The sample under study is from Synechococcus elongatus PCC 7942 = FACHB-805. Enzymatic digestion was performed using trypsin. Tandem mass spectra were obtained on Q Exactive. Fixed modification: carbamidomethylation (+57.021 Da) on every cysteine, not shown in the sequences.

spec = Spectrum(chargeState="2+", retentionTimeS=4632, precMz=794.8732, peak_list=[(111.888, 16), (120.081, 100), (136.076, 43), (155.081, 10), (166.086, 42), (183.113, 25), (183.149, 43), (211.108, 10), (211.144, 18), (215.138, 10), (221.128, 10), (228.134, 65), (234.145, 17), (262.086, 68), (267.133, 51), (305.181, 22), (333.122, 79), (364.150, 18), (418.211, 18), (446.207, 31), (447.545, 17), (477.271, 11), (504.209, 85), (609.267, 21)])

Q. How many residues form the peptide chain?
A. A total of 14 residues.

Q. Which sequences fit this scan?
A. M[Oxidation]NAIYPGSFDPITF, probability 99%

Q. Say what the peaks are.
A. y1 (166.086), y2 (267.133), y4 (477.271), b2 (262.086), b3 (333.122), b4 (446.207), b5 (609.267), a4 (418.211), internal-PG (155.081), internal-PI-CO (183.149), internal-PI (211.144), internal-IT (215.138), internal-PGSFD (504.209), F immonium (120.081), Y immonium (136.076)

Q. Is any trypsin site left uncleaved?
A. There are none.

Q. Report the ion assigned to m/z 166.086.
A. m/z 166.086 = y1; the last residue (F), charge 1+.

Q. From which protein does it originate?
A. Phosphopantetheine adenylyltransferase (coaD, Q55235), residues 1 to 14.

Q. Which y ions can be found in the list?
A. y1, y2 and y4.